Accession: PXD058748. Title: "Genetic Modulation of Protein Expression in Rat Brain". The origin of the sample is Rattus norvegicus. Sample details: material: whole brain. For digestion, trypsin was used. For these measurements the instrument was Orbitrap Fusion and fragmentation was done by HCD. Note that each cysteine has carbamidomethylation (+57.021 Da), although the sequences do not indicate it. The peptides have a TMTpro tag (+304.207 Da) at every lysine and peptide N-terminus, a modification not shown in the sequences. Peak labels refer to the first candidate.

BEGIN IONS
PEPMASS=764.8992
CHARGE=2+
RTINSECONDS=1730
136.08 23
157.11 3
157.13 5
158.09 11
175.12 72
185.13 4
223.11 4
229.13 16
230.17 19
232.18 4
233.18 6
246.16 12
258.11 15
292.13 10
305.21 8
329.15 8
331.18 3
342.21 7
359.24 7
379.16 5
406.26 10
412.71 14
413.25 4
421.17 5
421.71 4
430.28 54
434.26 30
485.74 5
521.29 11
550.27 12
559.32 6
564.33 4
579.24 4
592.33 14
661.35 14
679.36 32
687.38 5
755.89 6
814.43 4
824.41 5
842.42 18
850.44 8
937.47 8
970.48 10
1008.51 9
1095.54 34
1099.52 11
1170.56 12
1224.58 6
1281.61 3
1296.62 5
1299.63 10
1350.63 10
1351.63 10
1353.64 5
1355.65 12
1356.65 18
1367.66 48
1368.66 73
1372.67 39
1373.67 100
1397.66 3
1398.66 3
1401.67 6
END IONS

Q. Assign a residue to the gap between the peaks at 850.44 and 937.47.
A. The gap amounts to 87.03; the matching residue is serine (S) at residue mass 87.03.

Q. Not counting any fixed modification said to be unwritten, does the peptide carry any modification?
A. No, nothing to report.

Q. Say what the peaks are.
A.
175.12 → y1 +R
246.16 → y2 +A
359.24 → y3 +L
430.28 → y4 +A
559.32 → y5 +E
687.38 → y6 +Q
850.44 → y7 +Y
937.47 → y8 +S
1008.51 → y9 +A
1095.54 → y10 +S
434.26 → b1 +E
521.29 → b2 +S
592.33 → b3 +A
679.36 → b4 +S
842.42 → b5 +Y
970.48 → b6 +Q
1099.52 → b7 +E
1170.56 → b8 +A
157.11 → y1-H2O
158.09 → y1-NH3
229.13 → y2-NH3
342.21 → y3-NH3
413.25 → y4-NH3
661.35 → b4-H2O
824.41 → b5-H2O
406.26 → a1
564.33 → a3
814.43 → a5
755.89 → p-H2O 2+
157.13 → int(AL-CO)
185.13 → int(AL)
258.11 → int(QE)
292.13 → int(YQ)
329.15 → int(QEA)
379.16 → int(SYQ)
421.17 → int(YQE)
136.08 → Imm-Y
305.21 → tag ion

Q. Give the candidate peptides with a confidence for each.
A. {"ESASYQEALAR": 0.99}

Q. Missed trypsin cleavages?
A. The peptide contains none.

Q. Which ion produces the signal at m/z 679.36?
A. Ion: b4. m/z: 679.36. Corresponds to the first 4 residues (ESAS), charge 1+.